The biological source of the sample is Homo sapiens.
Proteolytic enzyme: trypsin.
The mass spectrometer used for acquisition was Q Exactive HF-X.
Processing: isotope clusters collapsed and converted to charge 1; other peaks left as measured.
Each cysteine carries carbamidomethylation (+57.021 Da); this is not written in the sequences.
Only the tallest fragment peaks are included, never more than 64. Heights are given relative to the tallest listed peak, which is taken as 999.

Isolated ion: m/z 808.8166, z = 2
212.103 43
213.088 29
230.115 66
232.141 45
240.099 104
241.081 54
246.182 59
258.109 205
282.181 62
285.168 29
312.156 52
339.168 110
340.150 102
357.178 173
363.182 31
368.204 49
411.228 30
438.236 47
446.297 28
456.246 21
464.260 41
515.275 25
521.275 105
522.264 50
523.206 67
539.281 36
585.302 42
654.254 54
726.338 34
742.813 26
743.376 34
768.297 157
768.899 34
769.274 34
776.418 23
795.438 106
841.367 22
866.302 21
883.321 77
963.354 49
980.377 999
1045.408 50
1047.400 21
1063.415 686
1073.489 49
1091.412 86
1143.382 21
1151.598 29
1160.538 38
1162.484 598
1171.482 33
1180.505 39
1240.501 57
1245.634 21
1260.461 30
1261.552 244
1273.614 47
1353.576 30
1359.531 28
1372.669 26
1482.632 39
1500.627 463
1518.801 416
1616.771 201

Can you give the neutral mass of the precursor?
(m/z − 1.00728) × 2 = 1615.619 Da.

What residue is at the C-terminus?
Arginine [R].

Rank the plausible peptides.
QEVVT(ph)PDNMCMGR, 0.99

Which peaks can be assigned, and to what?
- int(PD), 213.088
- a2, 230.115
- y2, 232.141
- b2-H2O, 240.099
- b2-NH3, 241.081
- b2, 258.109
- b3-H2O, 339.168
- b3-NH3, 340.150
- b3, 357.178
- y3, 363.182
- b4-H2O, 438.236
- b4, 456.246
- b5-H3PO4, 539.281
- y5, 654.254
- y6, 768.297
- y7-NH3, 866.302
- y7, 883.321
- y8-NH3, 963.354
- y8, 980.377
- y9-H3PO4, 1063.415
- y9-H2O, 1143.382
- y10-H3PO4, 1162.484
- y10, 1260.461
- y11-H3PO4, 1261.552
- y11, 1359.531

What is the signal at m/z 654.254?
Identity of m/z 654.254: y5 - the last 5 residues (MCMGR), charge 1+.

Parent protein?
Protein C-ets-1 (ETS1, P14921), residues 228 to 240.

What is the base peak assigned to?
At m/z 980.377 the ion is y8, which denotes the last 8 residues (PDNMCMGR), charge 1+.

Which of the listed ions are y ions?
y2, y3, y5, y6, y7, y8, y10 and y11.